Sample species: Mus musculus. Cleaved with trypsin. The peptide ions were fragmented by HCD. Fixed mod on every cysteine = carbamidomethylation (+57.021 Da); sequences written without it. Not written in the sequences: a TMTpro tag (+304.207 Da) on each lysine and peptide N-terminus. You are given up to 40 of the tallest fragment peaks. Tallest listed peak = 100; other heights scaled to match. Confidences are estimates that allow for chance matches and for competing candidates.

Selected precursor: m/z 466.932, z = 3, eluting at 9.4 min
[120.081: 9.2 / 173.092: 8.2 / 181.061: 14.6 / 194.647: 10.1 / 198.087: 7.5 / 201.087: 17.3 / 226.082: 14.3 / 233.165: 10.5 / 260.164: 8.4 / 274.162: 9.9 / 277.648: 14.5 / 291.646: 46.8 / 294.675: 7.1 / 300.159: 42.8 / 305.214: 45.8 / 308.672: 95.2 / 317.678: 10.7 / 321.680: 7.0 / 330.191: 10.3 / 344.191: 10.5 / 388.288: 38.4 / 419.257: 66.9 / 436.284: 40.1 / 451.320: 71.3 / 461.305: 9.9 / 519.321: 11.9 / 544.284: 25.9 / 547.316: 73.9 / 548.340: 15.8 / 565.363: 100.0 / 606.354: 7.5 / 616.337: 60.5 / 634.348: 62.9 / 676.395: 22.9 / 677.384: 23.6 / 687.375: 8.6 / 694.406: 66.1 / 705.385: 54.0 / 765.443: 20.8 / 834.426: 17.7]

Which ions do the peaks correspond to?
451.320: y1 +K | 565.363: y2 +N | 694.406: y3 +E | 765.443: y4 +A | 419.257: b1 +N | 547.316: b2 +Q | 634.348: b3 +S | 705.385: b4 +A | 834.426: b5 +E | 548.340: y2-NH3 | 676.395: y3-H2O | 677.384: y3-NH3 | 616.337: b3-H2O | 687.375: b4-H2O | 519.321: a2 | 606.354: a3 | 173.092: int(AE-CO) | 201.087: int(AE) | 305.214: tag ion

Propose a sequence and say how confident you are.
NQSAENK
How sure: high, 99%

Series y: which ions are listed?
y1, y2, y3 and y4.